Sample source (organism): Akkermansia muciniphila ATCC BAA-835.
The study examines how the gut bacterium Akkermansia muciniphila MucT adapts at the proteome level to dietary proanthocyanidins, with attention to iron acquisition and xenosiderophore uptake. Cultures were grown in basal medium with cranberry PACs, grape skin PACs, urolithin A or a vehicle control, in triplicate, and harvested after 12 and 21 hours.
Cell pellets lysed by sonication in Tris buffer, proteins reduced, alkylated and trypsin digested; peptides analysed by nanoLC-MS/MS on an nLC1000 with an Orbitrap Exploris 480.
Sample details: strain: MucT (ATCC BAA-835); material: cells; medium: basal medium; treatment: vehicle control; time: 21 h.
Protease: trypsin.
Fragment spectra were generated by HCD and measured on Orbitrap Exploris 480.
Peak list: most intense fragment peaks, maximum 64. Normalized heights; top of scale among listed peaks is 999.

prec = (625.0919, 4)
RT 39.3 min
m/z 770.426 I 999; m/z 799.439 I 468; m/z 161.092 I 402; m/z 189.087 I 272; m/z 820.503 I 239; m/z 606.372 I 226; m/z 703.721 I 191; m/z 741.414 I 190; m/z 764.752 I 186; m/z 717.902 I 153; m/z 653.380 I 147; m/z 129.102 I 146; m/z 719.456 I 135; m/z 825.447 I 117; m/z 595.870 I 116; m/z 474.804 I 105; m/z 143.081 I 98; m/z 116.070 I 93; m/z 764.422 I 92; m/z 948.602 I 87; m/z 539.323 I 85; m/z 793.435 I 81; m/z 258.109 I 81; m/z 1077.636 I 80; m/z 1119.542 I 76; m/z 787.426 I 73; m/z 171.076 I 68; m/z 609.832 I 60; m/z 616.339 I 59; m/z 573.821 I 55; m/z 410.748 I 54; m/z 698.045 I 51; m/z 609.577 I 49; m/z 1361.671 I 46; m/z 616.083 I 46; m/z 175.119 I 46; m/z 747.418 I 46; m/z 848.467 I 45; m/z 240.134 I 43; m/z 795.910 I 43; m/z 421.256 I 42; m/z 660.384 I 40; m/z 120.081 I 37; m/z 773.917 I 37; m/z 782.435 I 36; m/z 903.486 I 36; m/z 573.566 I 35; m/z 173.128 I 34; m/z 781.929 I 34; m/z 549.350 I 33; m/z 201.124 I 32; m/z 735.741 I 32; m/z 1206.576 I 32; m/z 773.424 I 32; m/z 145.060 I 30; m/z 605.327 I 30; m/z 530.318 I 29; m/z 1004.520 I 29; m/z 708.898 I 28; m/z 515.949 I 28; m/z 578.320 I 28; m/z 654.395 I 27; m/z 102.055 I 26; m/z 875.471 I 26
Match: TSSLFRGVSQEDIEKTLGKVFR 0.99
Chemical formula: C110H181N31O35 | Monoisotopic mass: 2496.3336 Da | Cleavages seen: 18 of 21 | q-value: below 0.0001 | Organism: Akkermansia muciniphila | Precursor neutral mass: 2496.338 Da | Order taken from the database: F5-R6, G7-V8, V20-F21
Fragment matches:
m/z 770.426 I 999 "y20³⁺"; m/z 799.439 I 468 "y21³⁺"; m/z 161.092 I 402 "a2"; m/z 189.087 I 272 "b2"; m/z 820.503 I 239 "y7"; m/z 606.372 I 226 "y5"; m/z 703.721 I 191 "y18³⁺"; m/z 741.414 I 190 "y19³⁺"; m/z 764.752 I 186 "?"; m/z 717.902 I 153 "y12²⁺"; m/z 653.380 I 147 "y11²⁺"; m/z 129.102 I 146 "?"; m/z 719.456 I 135 "y6"; m/z 825.447 I 117 "y14²⁺"; m/z 595.870 I 116 "y10²⁺"; m/z 474.804 I 105 "y8²⁺"; m/z 143.081 I 98 "?"; m/z 116.070 I 93 "?"; m/z 764.422 I 92 "?"; m/z 948.602 I 87 "y8"; m/z 539.323 I 85 "y9²⁺"; m/z 793.435 I 81 "?"; m/z 258.109 I 81 "b3-H2O"; m/z 1077.636 I 80 "y9"; m/z 1119.542 I 76 "?"; m/z 787.426 I 73 "?"; m/z 171.076 I 68 "b2-H2O"; m/z 609.832 I 60 "?"; m/z 616.339 I 59 "?"; m/z 573.821 I 55 "?"; m/z 410.748 I 54 "?"; m/z 698.045 I 51 "?"; m/z 609.577 I 49 "?"; m/z 1361.671 I 46 "?"; m/z 616.083 I 46 "?"; m/z 175.119 I 46 "y1"; m/z 747.418 I 46 "?"; m/z 848.467 I 45 "b8"; m/z 240.134 I 43 "?"; m/z 795.910 I 43 "?"; m/z 421.256 I 42 "y3"; m/z 660.384 I 40 "?"; m/z 120.081 I 37 "immonium F"; m/z 773.917 I 37 "?"; m/z 782.435 I 36 "y13²⁺+i"; m/z 903.486 I 36 "y16²⁺"; m/z 573.566 I 35 "?"; m/z 173.128 I 34 "SL-CO internal"; m/z 781.929 I 34 "y13²⁺"; m/z 549.350 I 33 "y4"; m/z 201.124 I 32 "SL internal"; m/z 735.741 I 32 "?"; m/z 1206.576 I 32 "?"; m/z 773.424 I 32 "y13-NH3²⁺"; m/z 145.060 I 30 "?"; m/z 605.327 I 30 "?"; m/z 530.318 I 29 "y9-H2O²⁺"; m/z 1004.520 I 29 "?"; m/z 708.898 I 28 "y12-H2O²⁺"; m/z 515.949 I 28 "?"; m/z 578.320 I 28 "?"; m/z 654.395 I 27 "?"; m/z 102.055 I 26 "immonium E"; m/z 875.471 I 26 "?"